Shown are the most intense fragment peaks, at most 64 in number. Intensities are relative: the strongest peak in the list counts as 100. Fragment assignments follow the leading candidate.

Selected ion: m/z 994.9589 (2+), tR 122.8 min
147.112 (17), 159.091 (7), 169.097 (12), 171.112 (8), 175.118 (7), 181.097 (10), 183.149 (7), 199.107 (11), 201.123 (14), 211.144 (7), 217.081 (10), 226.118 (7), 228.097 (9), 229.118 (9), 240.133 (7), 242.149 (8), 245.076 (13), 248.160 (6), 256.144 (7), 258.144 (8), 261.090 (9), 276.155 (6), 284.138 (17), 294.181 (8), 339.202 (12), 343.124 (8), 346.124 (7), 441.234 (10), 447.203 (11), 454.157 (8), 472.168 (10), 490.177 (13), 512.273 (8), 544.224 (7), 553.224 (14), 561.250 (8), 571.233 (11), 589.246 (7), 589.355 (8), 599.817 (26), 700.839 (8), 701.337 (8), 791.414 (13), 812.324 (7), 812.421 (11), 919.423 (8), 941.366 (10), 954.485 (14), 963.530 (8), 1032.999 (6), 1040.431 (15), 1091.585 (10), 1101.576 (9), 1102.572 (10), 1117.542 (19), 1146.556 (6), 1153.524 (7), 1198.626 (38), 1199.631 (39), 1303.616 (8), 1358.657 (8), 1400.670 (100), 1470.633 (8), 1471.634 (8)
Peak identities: 147.112 = y1, 248.160 = y2, 589.355 = y5, 791.414 = y7, 954.485 = y8, 1117.542 = y9, 1303.616 = y10, 1400.670 = y11, 700.839 = y11(2+), 490.177 = b5, 589.246 = b6, 228.097 = b3-H2O, 343.124 = b4-H2O, 472.168 = b5-H2O, 571.233 = b6-H2O, 561.250 = a6, 346.124 = internal TN[Deamidated]E, 447.203 = internal PWY, 812.324 = internal PWYYSD, 159.091 = immonium W, 701.337 = y11(2+) M+1
Match: GSTN[Deamidated]EVPWYYSDEVLTK
P(correct): 0.98
PTMs: deamidation on N4
Matched intensity: 39%
Cleavages seen: 9 of 16
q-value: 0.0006
Source protein: Neoverrucotoxin subunit beta-like (LOC115571486, A0A671Y414)
Protein positions: 442-458
Taxon: Sparus aurata

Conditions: Sample: Sparus aurata. Experimental condition: material: skin mucus; treatment: hypoxia. Cleavage enzyme: trypsin. Instrument = Q Exactive.